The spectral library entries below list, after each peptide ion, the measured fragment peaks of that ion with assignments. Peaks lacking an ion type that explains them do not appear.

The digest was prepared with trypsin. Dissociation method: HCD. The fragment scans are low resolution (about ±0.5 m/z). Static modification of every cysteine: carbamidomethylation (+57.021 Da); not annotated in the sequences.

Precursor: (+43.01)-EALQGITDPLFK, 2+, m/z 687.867
129.1 136 y1-H2O
145.1 151 a1
147.1 98 y1
173.0 835 b1
244.1 999 b2
294.1 360 y2
329.2 59 a3
357.1 165 b3
407.2 127 y3
500.8 65 y9-H2O++
504.2 993 y4
505.2 192 y4 isotope
542.1 93 b5
619.3 66 y5
720.4 69 y6
890.5 310 y8
891.3 113 y8 isotope
1018.5 84 y9
Match confidence: highly likely, 90%